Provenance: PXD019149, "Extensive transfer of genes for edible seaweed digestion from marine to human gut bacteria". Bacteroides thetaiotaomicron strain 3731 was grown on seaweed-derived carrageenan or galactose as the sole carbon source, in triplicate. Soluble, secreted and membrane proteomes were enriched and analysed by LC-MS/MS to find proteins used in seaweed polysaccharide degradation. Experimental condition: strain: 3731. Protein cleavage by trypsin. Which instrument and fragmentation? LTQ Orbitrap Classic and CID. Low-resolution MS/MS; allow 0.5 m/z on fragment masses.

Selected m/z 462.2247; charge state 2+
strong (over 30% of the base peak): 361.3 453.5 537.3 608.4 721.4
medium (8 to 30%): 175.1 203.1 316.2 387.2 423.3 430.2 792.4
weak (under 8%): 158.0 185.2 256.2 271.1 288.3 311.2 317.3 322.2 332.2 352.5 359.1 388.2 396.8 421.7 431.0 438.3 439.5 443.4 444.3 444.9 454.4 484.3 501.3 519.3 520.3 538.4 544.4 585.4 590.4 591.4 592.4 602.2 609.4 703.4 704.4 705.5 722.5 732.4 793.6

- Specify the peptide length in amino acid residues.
  8 amino acid residues.

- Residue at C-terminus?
  Arginine, i.e. R.

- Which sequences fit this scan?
  MAIANTM(ox)R (confident)

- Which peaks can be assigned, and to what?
  175.1 = y1 or a2, 203.1 = b2, 316.2 = b3, 322.2 = y2, 359.1 = a4, 361.3 = y6^2, 387.2 = b4, 388.2 = b4+i, 396.8 = y7^2, 423.3 = y3, 453.5 = p-H2O^2, 501.3 = b5, 537.3 = y4, 538.4 = y4+i, 585.4 = b6-NH3, 590.4 = y5-H2O, 591.4 = y5-NH3, 608.4 = y5, 609.4 = y5+i, 721.4 = y6, 722.5 = y6+i, 792.4 = y7, 793.6 = y7+i

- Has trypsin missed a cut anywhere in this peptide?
  None present.

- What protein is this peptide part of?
  Small ribosomal subunit protein uS3 (rpsC, Q8A482), residues 135 to 142.

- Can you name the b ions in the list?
  b2, b3, b4 and b5.

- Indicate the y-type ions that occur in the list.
  y2, y3, y4, y5, y6 and y7.